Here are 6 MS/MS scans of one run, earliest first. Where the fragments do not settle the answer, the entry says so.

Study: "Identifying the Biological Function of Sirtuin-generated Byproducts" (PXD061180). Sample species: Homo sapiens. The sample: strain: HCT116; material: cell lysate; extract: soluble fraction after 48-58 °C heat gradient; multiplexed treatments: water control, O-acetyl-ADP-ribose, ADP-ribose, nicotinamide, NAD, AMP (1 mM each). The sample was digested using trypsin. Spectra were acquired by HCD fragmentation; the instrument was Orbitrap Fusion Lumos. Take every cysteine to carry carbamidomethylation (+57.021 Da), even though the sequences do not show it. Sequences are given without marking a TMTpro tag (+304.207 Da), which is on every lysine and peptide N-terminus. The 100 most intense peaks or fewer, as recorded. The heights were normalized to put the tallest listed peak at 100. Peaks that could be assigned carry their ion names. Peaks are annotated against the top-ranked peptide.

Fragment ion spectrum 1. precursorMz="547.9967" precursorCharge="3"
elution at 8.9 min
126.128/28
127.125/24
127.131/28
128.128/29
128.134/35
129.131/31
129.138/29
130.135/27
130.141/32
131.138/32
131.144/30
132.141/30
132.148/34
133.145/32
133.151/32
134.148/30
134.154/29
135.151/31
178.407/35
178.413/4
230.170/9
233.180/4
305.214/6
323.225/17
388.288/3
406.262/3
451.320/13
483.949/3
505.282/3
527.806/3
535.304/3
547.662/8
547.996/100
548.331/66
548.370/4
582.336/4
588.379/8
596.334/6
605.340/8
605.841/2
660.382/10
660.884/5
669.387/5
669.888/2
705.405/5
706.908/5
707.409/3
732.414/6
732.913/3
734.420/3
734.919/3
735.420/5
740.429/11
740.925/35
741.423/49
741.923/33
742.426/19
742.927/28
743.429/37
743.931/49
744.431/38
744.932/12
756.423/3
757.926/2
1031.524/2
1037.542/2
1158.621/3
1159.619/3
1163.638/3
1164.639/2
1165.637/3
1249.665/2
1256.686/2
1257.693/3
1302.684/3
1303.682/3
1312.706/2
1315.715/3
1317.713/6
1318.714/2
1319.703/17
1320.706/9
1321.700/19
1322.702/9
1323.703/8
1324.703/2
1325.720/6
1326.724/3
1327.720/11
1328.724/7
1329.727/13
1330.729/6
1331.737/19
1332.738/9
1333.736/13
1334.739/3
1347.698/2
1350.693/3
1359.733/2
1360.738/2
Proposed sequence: not identified

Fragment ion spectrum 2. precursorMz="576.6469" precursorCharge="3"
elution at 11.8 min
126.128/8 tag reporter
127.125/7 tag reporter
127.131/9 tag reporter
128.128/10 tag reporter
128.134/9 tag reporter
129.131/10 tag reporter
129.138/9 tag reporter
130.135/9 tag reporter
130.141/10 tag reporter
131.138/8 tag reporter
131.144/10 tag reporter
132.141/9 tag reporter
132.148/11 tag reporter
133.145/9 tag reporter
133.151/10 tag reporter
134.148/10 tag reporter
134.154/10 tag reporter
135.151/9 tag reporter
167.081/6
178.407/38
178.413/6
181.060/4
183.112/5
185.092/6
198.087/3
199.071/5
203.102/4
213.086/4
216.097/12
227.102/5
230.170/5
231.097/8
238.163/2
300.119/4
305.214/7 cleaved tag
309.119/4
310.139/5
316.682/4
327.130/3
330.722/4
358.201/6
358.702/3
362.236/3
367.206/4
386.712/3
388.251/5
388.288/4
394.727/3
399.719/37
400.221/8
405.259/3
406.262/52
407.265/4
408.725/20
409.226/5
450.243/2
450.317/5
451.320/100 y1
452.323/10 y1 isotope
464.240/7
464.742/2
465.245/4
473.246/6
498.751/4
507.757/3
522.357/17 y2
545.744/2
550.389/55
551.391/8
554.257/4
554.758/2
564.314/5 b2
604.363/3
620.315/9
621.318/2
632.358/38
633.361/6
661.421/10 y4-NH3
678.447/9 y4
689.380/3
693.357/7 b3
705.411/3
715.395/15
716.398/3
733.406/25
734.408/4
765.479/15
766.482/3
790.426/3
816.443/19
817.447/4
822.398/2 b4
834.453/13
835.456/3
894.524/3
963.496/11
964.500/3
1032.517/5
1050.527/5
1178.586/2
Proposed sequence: CVEENNGVAK - 0.98
Monoisotopic mass: 1726.9169 Da; Stretches of unproven order: C1-V2, G7-V8

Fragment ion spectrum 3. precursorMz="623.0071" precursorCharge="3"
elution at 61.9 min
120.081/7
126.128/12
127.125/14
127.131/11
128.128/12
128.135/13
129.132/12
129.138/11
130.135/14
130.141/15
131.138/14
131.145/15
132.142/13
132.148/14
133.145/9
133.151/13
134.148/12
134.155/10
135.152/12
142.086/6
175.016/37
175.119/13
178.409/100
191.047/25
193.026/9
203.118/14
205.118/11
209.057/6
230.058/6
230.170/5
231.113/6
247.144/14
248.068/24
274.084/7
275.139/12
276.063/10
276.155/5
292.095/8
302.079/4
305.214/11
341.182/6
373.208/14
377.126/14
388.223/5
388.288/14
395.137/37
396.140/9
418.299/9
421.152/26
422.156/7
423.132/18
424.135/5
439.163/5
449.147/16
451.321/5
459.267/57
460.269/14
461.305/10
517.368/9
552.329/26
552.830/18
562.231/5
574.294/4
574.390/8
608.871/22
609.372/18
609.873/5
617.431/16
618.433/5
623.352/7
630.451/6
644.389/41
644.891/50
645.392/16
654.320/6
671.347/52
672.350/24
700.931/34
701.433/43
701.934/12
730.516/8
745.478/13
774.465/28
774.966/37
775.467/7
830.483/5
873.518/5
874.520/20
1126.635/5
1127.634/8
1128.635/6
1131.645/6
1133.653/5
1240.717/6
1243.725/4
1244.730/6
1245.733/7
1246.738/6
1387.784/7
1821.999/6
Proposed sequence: no reliable match

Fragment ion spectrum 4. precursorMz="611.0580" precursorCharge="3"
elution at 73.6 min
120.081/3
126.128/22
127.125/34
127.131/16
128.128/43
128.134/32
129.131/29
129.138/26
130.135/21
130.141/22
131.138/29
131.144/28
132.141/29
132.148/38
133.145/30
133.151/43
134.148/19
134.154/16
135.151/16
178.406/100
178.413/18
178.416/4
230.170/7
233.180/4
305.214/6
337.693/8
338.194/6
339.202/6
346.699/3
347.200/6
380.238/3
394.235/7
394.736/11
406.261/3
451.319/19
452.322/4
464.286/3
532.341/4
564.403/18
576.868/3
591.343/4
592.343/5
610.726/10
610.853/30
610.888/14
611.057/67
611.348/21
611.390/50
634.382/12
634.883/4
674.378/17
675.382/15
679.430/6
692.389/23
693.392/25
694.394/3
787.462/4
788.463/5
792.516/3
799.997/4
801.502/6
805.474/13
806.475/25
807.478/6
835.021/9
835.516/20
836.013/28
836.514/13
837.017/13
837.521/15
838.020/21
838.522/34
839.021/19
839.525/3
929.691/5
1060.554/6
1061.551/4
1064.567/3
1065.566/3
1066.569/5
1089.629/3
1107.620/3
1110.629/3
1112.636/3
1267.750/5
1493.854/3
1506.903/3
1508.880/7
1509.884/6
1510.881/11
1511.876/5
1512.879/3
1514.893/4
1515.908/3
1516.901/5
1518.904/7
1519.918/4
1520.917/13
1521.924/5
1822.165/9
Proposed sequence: none found

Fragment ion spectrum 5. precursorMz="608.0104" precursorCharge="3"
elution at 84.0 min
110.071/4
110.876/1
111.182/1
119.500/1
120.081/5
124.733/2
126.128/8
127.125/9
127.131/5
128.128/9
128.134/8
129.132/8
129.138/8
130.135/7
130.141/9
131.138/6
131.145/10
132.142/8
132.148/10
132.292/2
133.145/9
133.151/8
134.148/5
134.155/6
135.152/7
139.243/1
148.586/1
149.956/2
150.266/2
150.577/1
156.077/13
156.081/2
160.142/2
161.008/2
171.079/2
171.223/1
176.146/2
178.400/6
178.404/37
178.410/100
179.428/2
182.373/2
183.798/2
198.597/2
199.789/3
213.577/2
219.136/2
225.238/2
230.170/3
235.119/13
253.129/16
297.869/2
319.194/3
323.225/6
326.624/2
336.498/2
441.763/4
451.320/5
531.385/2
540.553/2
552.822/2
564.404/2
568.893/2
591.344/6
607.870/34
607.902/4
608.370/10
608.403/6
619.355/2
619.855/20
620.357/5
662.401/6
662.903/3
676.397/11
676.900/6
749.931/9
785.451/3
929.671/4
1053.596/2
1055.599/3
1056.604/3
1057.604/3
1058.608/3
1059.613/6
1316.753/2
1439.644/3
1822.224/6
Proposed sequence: no confident match

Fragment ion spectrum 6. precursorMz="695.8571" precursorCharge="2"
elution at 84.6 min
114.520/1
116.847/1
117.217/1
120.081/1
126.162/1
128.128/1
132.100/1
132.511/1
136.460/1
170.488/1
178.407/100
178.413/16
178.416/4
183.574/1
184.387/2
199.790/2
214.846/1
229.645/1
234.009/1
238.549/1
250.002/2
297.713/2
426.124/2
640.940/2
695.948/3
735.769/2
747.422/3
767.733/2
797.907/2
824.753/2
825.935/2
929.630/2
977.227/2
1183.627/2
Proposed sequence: no reliable match